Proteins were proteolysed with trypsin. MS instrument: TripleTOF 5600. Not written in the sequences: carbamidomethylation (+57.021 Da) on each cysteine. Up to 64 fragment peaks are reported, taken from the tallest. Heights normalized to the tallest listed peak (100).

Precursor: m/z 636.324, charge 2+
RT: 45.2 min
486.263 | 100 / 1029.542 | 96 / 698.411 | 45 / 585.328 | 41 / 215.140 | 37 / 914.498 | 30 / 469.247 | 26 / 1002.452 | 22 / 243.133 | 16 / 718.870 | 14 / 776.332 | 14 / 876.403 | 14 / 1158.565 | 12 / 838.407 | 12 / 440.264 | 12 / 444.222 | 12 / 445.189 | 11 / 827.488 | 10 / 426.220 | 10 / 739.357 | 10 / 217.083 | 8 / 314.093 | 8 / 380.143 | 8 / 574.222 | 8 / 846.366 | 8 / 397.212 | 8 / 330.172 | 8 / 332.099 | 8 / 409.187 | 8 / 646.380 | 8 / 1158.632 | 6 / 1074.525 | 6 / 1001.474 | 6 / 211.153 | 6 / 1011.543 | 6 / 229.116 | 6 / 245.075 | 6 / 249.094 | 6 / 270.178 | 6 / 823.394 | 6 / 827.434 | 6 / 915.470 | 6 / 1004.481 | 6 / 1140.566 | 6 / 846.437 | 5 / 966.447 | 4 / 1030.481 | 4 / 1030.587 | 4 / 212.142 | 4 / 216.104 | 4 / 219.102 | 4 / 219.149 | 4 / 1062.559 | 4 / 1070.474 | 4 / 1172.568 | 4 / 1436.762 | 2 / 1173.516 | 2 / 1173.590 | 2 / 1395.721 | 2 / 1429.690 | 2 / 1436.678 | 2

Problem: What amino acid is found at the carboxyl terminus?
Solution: It is arginine (R).

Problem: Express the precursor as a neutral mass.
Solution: The calculation (m/z − 1.00728) × 2 returns 1270.633 Da.

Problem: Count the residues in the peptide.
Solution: Number of residues: 11.

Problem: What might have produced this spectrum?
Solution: LEDSELVPVDR
Assignment confidence: 99%

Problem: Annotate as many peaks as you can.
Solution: y_4 = 486.263, y_5 = 585.328, y_6 = 698.411, y_8 = 914.498, y_9 = 1029.542, y_10 = 1158.565, b_2 = 243.133, b_4 = 445.189, b_5 = 574.222, y_4-NH3 = 469.247, y_10-H2O = 1140.566, a_2 = 215.140, a_3 = 330.172, int. SE = 217.083, int. ED = 245.075

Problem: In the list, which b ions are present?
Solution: b2, b4 and b5.